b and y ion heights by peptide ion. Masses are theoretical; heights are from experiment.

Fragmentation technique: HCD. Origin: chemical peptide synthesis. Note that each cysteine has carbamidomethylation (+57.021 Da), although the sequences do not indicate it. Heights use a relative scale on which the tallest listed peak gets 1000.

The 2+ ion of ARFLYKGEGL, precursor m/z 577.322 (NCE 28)
```text
(132.102 70) y1+
(189.123 320) y2+
(228.146 90) b2+
(318.166 40) y3+
(375.187 100) y4+
(418.742 120) b7++
(483.264 1000) b8++
(488.298 270) b4+
(503.282 280) y5+
(511.775 320) b9++
(651.361 760) b5+
(666.346 160) y6+
(779.456 880) b6+
(836.478 280) b7+
(926.498 170) y8+
(965.520 140) b8+
```

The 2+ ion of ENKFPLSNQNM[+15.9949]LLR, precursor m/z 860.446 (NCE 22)
```text
(175.119 80) y1+
(244.093 40) b2+
(288.203 20) y2+
(372.188 200) b3+
(401.287 20) y3+
(519.256 660) b4+
(601.322 40) y10++
(616.309 10) b5+
(662.365 30) y5+
(674.856 160) y11++
(729.393 50) b6+
(738.903 200) y12++
(790.424 30) y6+
(795.925 150) y13++
(816.425 30) b7+
(904.467 50) y7+
(991.499 100) y8+
(1104.583 40) y9+
(1201.636 1000) y10+
(1348.704 210) y11+
(1545.773 40) b13+
```

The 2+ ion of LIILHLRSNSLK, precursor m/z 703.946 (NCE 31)
```text
(147.113 290) y1+
(227.175 1000) b2+
(260.197 130) y2+
(340.259 500) b3+
(347.229 70) y3+
(453.344 60) b4+
(461.272 120) y4+
(477.778 330) y8++
(530.835 80) b9++
(534.320 480) y9++
(548.304 80) y5+
(574.351 410) b10++
(590.402 160) b5+
(590.862 870) y10++
(630.893 150) b11++
(647.404 230) y11++
(817.489 360) y7+
(859.588 60) b7+
(946.620 10) b8+
(954.548 820) y8+
(1060.663 50) b9+
(1067.632 510) y9+
(1147.695 80) b10+
(1180.716 390) y10+
(1260.779 130) b11+
```